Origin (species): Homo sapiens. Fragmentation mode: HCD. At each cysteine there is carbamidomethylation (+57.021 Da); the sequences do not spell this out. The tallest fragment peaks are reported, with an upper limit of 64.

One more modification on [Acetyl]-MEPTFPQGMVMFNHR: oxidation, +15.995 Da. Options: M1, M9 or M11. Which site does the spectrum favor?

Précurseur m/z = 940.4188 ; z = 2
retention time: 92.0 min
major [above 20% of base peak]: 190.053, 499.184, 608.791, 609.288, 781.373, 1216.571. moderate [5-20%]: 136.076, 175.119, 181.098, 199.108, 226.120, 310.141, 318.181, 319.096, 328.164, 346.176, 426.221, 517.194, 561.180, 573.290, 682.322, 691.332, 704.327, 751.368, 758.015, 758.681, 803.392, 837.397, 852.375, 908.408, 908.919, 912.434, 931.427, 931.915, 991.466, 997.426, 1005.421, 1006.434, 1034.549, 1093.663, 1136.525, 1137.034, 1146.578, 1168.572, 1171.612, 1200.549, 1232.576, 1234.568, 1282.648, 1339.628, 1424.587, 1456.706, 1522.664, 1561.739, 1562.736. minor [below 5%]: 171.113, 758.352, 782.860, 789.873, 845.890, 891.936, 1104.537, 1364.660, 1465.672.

M1 accounts for b_1 at 190.053, y_13^2 at 781.373 and y_10 at 1216.571, which M9 cannot do. b_1 at 190.053, y_13^2 at 781.373 and y_10 at 1216.571 will fit M1 but will not fit M11. Position of the modification: M1. Written out: [Acetyl]-M[Oxidation]EPTFPQGMVMFNHR.

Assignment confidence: high
Assignments:
1216.571,y_10
781.373,y_13^2
499.184,b_4-H2O
190.053,b_1
609.288,y_10^2 13C
608.791,y_10^2
319.096,b_2
682.322,y_11^2
328.164,internal PTF-H2O
991.466,y_8
175.119,y_1
704.327,y_5
931.915,precursor-NH3^2
426.221,y_3
181.098,internal PT-H2O
199.108,internal PT
1561.739,y_13
573.290,y_4
346.176,internal PTF
517.194,b_4
226.120,internal PQ
803.392,y_6
845.890,y_14^2
171.113,internal PT-CO